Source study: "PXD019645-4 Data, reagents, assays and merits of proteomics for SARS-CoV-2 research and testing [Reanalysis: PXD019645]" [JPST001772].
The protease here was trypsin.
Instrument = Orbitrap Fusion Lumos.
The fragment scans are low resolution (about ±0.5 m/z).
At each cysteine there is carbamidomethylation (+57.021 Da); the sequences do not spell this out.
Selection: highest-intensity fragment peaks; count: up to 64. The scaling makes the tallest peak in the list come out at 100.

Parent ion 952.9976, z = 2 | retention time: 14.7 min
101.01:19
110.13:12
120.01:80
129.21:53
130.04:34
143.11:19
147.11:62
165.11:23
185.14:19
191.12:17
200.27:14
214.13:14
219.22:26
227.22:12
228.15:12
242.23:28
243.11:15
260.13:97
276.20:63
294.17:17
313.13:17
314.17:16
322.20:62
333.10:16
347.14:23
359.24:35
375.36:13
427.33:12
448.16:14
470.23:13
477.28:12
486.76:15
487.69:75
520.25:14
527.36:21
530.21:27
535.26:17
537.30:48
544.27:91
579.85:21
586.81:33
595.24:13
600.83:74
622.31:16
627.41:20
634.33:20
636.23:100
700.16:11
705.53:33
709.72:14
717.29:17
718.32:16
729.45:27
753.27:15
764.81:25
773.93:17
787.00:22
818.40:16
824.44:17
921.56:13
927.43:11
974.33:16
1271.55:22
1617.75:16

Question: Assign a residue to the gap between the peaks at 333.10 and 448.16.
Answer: Between the peaks lies a gap of 115.06, matching aspartate (D), for which the residue mass is 115.03.

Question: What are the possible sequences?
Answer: CGDDLRQELLAFQVLK
Assignment confidence: 0.99

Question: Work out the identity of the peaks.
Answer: 120.01 imm. F, 129.21 y1-18, 147.11 y1, 242.23 y2-18, 260.13 y2, 333.10 b3, 359.24 y3, 448.16 b4, 470.23 y4-17, 487.69 b8^2, 544.27 b9^2, 600.83 b10^2, 634.33 y5, 636.23 b11^2, 705.53 y6, 717.29 b6, 729.45 y12^2, 773.93 b13^2, 787.00 y13^2, 818.40 y7, 974.33 b8, 1271.55 b11, 1617.75 a14

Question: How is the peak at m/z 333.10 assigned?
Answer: The identity of the m/z 333.10 peak is b3: the first 3 residues (CGD), charge 1+.

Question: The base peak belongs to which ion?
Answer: The peak at m/z 636.23 is assigned to b11^2, which represents the first 11 residues (CGDDLRQELLA), charge 2+.

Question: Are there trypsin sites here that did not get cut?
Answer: Number missed: 1, directly after R6.